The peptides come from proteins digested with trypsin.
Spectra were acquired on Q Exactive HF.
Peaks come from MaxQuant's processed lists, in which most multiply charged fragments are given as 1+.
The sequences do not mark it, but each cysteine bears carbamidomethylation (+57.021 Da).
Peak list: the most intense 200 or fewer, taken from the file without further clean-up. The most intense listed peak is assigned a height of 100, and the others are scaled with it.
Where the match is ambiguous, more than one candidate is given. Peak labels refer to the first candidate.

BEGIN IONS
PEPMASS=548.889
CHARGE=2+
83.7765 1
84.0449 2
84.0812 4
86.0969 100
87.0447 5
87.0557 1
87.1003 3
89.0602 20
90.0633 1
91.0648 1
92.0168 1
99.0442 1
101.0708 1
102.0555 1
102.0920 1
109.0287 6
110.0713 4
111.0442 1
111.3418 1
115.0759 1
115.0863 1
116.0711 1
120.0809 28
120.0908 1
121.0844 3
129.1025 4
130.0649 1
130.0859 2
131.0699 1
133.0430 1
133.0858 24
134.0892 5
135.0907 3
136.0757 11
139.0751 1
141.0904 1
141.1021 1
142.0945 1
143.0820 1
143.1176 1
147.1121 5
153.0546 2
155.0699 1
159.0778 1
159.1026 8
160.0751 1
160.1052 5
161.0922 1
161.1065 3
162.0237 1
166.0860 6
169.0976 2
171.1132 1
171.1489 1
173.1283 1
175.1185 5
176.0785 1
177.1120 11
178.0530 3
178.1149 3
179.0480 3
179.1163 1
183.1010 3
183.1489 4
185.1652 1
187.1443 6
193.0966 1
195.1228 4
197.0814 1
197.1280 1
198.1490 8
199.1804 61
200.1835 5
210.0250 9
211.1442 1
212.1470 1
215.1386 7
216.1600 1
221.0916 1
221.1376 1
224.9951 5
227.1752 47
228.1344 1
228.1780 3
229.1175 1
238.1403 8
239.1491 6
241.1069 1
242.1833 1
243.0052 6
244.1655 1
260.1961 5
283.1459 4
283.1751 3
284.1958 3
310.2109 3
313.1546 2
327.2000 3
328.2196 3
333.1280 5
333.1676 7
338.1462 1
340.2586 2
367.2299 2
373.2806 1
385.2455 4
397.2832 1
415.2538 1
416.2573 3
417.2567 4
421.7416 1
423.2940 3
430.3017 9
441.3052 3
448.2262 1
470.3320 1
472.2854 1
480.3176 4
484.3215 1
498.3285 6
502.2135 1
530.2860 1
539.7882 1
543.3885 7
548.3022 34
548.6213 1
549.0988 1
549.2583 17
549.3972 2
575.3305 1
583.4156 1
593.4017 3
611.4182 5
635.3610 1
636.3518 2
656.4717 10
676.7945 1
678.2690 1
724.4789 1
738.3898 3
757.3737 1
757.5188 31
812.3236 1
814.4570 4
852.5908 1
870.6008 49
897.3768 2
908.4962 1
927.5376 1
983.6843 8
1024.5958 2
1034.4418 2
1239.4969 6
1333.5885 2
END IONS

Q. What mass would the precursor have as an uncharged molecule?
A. It is 1095.763 Da, since (m/z − 1.00728) × 2 gives that value.

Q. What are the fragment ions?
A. y1 at 147.1121; y2 at 260.1961; y3 at 373.2806; y4 at 430.3017; y5 at 543.3885; y6 at 656.4717; y7 at 757.5188; y8 at 870.6008; y9 at 983.6843; b2 at 227.1752; b3 at 340.2586; b4 at 441.3052; y1-H2O at 129.1025; y1-NH3 at 130.0859; y8-H2O at 852.5908; b4-H2O at 423.2940; a2 at 199.1804; int(LG-CO) at 143.1176; int(LG) at 171.1132; int(IT-CO) at 187.1443; int(IT-H2O) at 197.1280; int(IT) at 215.1386; int(LLG) at 284.1958; int(LIT-H2O) at 310.2109; int(LIT) at 328.2196; int(TLLG) at 385.2455; int(LLGI) at 397.2832; K-NH3 immonium at 84.0812; L/I immonium at 86.0969; L/I immonium isotope at 87.1003; a2 isotope at 200.1835; b2 isotope at 228.1780

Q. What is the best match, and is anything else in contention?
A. ILITLLGILK (prob. 99%)